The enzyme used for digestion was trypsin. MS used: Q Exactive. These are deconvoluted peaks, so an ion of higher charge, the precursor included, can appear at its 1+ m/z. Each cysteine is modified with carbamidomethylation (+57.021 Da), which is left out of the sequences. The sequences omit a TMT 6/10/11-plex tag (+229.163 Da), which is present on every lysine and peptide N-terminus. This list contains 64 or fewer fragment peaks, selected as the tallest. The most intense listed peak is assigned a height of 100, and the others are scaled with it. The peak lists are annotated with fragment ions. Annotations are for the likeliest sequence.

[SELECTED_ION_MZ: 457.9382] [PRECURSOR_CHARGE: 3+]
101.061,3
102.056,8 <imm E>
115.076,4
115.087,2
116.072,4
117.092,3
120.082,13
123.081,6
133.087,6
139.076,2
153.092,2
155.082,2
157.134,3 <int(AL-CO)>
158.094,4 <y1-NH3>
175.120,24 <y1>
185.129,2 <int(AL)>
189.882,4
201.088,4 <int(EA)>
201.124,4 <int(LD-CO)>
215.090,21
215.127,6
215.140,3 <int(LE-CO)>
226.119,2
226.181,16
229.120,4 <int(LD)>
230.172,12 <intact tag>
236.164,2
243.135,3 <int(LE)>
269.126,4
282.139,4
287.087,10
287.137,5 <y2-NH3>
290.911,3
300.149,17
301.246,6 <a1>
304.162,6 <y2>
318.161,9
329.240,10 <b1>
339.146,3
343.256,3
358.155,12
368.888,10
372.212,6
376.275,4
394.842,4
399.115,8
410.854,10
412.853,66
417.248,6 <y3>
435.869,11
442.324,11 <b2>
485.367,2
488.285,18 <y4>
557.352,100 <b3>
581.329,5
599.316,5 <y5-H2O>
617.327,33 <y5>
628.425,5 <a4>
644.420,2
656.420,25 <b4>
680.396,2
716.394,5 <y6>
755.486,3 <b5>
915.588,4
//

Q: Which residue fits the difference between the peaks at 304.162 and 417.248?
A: Gap of 113.086 observed, consistent with residue mass 113.084 for leucine or isoleucine (L/I).

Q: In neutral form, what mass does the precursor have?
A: (m/z − 1.00728) × 3 = 1370.793 Da.

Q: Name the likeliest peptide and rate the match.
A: VLDVVEALER (almost certain, 99%)

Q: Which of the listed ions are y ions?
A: y1, y2, y3, y4, y5 and y6.

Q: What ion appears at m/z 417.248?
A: The peak at m/z 417.248 is assigned to y3, which represents the last 3 residues (LER), charge 1+.